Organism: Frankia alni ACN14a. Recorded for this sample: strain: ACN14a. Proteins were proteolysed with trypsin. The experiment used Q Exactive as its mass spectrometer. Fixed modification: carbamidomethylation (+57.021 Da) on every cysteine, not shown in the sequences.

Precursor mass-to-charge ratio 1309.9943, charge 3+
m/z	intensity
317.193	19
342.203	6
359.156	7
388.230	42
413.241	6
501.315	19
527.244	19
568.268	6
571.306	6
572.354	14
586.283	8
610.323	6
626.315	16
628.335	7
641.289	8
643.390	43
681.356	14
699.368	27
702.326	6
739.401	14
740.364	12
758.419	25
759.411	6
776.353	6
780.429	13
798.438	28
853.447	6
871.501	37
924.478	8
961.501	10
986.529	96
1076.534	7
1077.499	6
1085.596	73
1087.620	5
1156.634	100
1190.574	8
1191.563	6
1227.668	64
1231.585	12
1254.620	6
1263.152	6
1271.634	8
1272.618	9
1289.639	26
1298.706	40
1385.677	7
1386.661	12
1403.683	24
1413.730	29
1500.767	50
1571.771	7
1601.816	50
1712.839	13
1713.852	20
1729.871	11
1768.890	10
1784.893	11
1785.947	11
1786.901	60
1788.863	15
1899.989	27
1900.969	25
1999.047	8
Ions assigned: {"y3": 317.193, "y4": 388.230, "y5": 501.315, "y6": 572.354, "y7": 643.390, "y8": 758.419, "y9": 871.501, "y10": 986.529, "y11": 1085.596, "y12": 1156.634, "y13": 1227.668, "y14": 1298.706, "y15": 1413.730, "y16": 1500.767, "y17": 1601.816, "y18": 1729.871, "y19": 1786.901, "y20": 1899.989, "y21": 1999.047, "y26++": 1263.152, "b3": 342.203, "b4": 413.241, "b6": 571.306, "b7": 628.335, "b8": 699.368, "b9": 798.438, "b10": 961.501, "b11": 1076.534, "b12": 1190.574, "b13": 1289.639, "b14": 1403.683, "b16": 1571.771, "y18-NH3": 1712.839, "y19-H2O": 1768.890, "y26-NH3++": 1254.620, "y37-H2O++": 1784.893, "b7-H2O": 610.323, "b8-H2O": 681.356, "b9-H2O": 780.429, "b13-H2O": 1271.634, "b13-NH3": 1272.618, "b14-H2O": 1385.677, "b14-NH3": 1386.661, "TEQ internal": 359.156, "PATEQ internal": 527.244, "PATEQV internal": 626.315, "y18-NH3 iso1": 1713.852}
First choice: LVEATGGAVYDNVNPATEQVLGQTSDAAAVDLDAAIAAAR
Match confidence: almost certain
Formula: C167H271N47O62
Explained intensity: 88%
Backbone bonds with an ion: 31 of 39
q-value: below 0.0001
Protein: Aldehyde dehydrogenase (FRAAL3552, Q0RJW5)
Residues: 26-65
Neutral mass: 3926.961 Da